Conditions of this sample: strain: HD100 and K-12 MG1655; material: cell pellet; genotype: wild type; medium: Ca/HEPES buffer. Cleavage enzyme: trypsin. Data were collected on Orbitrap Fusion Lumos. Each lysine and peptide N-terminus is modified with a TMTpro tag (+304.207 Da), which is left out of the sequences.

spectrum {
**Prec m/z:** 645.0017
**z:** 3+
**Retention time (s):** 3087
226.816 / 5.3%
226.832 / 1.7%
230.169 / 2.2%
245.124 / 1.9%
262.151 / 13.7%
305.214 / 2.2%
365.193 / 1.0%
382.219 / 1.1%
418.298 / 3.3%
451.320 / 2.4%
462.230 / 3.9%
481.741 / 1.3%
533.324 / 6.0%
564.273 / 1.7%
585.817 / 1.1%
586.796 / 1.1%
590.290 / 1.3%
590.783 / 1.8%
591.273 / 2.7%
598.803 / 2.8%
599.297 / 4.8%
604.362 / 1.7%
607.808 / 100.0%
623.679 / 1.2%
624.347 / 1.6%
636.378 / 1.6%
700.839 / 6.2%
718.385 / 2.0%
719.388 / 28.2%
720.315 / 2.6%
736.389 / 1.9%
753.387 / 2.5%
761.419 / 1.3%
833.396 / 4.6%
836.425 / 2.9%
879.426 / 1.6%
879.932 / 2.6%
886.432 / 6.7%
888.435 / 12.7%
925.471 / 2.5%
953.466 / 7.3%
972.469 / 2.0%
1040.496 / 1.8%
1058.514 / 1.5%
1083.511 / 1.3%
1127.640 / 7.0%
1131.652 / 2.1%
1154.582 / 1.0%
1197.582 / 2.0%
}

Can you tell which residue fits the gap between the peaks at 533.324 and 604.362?
The spacing comes out at 71.038. That corresponds to alanine (A), residue mass 71.037.

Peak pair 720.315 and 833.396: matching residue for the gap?
Delta = 113.081; match: leucine or isoleucine (L/I) (residue mass 113.084).

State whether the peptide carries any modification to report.
No, none to report.

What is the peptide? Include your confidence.
IDADPQRLEEAESR
Match probability: 0.99

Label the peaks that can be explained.
245.124 is y2-NH3, 262.151 is y2, 305.214 is cleaved tag, 382.219 is internal PQR, 418.298 is b1, 462.230 is y4, 533.324 is b2, 591.273 is y5, 598.803 is y10-H2O^2+, 599.297 is y10-NH3^2+, 604.362 is b3, 607.808 is y10^2+, 624.347 is internal PQRLE, 700.839 is y12^2+, 719.388 is b4, 720.315 is y6, 736.389 is b10^2+, 753.387 is internal PQRLEE, 833.396 is y7, 836.425 is b12^2+, 972.469 is y8-NH3, 1197.582 is y10-NH3

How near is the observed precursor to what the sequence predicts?
Compared with the calculated m/z (645.0031), the error amounts to -2.1 ppm.

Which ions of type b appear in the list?
b1, b2, b3, b4, b10 and b12.

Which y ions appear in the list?
y2, y4, y5, y6, y7, y10 and y12.